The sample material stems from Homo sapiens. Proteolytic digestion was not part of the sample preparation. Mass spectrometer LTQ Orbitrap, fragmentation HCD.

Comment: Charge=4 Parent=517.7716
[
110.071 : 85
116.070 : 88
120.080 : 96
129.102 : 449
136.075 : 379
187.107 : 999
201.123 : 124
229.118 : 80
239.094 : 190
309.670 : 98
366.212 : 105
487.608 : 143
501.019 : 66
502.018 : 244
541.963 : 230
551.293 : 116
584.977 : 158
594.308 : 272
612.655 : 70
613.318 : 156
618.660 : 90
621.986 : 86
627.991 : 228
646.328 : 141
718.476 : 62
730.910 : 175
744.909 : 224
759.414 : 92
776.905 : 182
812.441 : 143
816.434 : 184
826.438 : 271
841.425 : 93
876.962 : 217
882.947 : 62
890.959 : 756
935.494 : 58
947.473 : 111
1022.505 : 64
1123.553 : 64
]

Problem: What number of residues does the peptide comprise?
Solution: Peptide length = 18 residues.

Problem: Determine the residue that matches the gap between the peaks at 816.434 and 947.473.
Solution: A difference of 131.039 is observed; it matches methionine (M), residue mass 131.040.

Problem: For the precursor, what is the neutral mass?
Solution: From (m/z − 1.00728) × 4 we get 2067.057 Da.

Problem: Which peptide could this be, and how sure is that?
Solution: VENRFIGMKSRGIYETPA (prob. 99%)

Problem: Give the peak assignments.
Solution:
- 120.080: Imm-F
- 136.075: Imm-Y
- 187.107: y2
- 201.123: a2
- 229.118: b2
- 551.293: b14+++
- 594.308: b15+++
- 627.991: b16+++
- 646.328: b5
- 744.909: b13++
- 759.414: b6
- 816.434: b7
- 826.438: b14++
- 890.959: b15++
- 947.473: b8

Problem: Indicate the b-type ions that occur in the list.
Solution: b2, b5, b6, b7, b8, b13, b14, b15 and b16.